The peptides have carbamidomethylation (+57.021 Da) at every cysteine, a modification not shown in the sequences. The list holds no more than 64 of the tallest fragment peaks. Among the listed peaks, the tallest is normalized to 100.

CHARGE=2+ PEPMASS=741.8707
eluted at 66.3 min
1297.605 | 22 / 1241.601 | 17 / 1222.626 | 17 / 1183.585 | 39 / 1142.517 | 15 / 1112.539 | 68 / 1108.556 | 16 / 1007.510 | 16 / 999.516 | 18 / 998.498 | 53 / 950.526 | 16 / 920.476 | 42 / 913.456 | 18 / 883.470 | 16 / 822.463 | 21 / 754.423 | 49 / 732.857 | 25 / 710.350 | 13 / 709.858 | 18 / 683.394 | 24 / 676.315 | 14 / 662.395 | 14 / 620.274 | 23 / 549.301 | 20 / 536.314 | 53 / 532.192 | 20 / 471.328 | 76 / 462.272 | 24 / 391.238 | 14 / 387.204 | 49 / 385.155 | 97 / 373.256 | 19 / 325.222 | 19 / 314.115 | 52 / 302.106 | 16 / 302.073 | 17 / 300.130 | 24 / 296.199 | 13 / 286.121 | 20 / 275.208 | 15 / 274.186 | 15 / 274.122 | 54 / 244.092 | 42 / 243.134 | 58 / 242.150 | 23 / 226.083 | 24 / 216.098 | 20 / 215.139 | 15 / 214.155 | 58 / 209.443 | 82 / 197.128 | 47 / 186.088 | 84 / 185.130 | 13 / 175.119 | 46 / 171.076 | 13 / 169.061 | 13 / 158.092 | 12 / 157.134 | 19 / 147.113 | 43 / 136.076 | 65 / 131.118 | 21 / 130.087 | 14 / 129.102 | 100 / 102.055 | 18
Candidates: {"KYVASIEESTNEL": "99%"}
Mods: none
Molecular formula: C64H103N15O25
Monoisotopic mass: 1481.7250 Da
Share of listed intensity explained: 16%
Cleavages seen: 8 of 12
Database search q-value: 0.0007
Precursor neutral mass: 1481.727 Da
Order taken from the database: K1-V3, N11-E12
Ions assigned:
- b3, 391.24
- b4, 462.27
- b5, 549.30
- b6, 662.40
- b8, 920.48
- b9, 1007.51
- b10, 1108.56
- b12++, 676.32
- y2-H2O, 243.13
- precursor-H2O++, 732.86
- Imm-E, 102.06
- Imm-Y, 136.08

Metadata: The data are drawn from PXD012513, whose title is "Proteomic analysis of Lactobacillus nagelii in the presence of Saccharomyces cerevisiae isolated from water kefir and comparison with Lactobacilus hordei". Cultures TCA-precipitated, acetone washed, urea lysis with glass-bead disruption, DTT reduction, chloroacetamide alkylation, trypsin digestion, C18 desalting; nanoLC C18 120 min gradient on Q Exactive HF, data-dependent HCD, label-free. Sample details: organism: Liquorilactobacillus hordei; strain: TMW 1.1822; material: whole culture cells; treatment: none (single culture); time: 10 hour; medium: water kefir medium. The proteins were cleaved with trypsin. The instrument was Q Exactive HF, and the fragmentation method was HCD.